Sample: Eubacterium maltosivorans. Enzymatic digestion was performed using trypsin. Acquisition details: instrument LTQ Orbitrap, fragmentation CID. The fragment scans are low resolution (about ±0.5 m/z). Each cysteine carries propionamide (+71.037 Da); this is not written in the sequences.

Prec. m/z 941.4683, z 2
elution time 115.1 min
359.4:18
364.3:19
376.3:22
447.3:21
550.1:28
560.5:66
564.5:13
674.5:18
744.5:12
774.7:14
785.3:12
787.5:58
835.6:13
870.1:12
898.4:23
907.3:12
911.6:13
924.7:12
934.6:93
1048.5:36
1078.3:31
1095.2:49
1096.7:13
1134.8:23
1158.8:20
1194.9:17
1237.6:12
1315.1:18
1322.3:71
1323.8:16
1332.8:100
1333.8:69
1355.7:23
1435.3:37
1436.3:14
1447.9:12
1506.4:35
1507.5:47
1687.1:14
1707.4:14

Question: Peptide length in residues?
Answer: Residues: 18.

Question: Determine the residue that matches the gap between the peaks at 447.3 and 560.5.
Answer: The gap equals 113.2 and corresponds to leucine or isoleucine (L/I), which has a residue mass of 113.1.

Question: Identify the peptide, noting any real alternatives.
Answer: AYEADPTSIFGGIIASNR
ID confidence: confident
Could also be: none in contention

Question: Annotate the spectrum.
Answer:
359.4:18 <none>
364.3:19 <b3>
376.3:22 <y3>
447.3:21 <y4>
550.1:28 <b5>
560.5:66 <y5>
564.5:13 <none>
674.5:18 <none>
744.5:12 <none>
774.7:14 <none>
785.3:12 <none>
787.5:58 <y8>
835.6:13 <b8>
870.1:12 <none>
898.4:23 <none>
907.3:12 <none>
911.6:13 <none>
924.7:12 <none>
934.6:93 <y9>
1048.5:36 <none>
1078.3:31 <none>
1095.2:49 <b10>
1096.7:13 <none>
1134.8:23 <y11>
1158.8:20 <none>
1194.9:17 <none>
1237.6:12 <none>
1315.1:18 <none>
1322.3:71 <none>
1323.8:16 <none>
1332.8:100 <y13>
1333.8:69 <y13 13C>
1355.7:23 <none>
1435.3:37 <none>
1436.3:14 <none>
1447.9:12 <y14>
1506.4:35 <none>
1507.5:47 <none>
1687.1:14 <none>
1707.4:14 <none>